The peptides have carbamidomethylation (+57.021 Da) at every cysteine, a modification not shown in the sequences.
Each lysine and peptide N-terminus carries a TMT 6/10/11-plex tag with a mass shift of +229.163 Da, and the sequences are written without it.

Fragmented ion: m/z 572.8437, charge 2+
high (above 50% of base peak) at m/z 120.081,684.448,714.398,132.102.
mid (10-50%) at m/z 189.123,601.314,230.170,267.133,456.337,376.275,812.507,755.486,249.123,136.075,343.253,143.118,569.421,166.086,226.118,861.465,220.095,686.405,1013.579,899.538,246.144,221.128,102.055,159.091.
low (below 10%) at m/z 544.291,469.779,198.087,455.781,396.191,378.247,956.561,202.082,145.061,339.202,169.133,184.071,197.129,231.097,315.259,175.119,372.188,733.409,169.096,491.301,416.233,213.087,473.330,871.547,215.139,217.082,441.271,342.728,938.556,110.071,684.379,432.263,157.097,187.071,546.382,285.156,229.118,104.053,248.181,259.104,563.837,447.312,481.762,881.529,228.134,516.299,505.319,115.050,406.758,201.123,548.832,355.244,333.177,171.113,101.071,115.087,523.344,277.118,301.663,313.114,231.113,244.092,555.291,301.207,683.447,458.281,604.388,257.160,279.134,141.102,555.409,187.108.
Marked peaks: 132.102 y1, 189.123 y2, 246.144 y3, 333.177 y4, 343.253 b1, 456.337 b2, 569.421 b3, 684.448 b4, 755.486 b5, 812.507 b6, 899.538 b7, 956.561 b8, 1013.579 b9, 171.113 y2-H2O, 228.134 y3-H2O, 372.188 y5-H2O, 881.529 b7-H2O, 938.556 b8-H2O, 315.259 a1, 871.547 a7, 563.837 precursor-H2O^2+, 184.071 internal-GSG-H2O, 202.082 internal-GSG, 244.092 internal-DAG, 259.104 internal-GSGG, 230.170 whole tag
ID: LLLDAGSGGL
Assignment confidence: secure, 99%
Modified residues: only the fixed ones
Calculated mass: 1143.6702 Da
Explained intensity: 37%
Cleavages seen: 9 of 9
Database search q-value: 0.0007
Source protein: Hydrogenase expression/formation protein HypE (hypE, A0ABX6NI24)
Protein positions: 4-13
Measured neutral mass: 1143.673 Da
Residues the ladder does not order: none

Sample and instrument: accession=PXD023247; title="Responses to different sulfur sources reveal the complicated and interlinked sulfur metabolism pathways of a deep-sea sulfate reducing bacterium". Sample source (organism): Oceanidesulfovibrio marinus. The sample: run type: fraction series; strain: CS1; material: cells. Proteolysis: trypsin. MS instrument: Q Exactive Plus | fragmentation: HCD.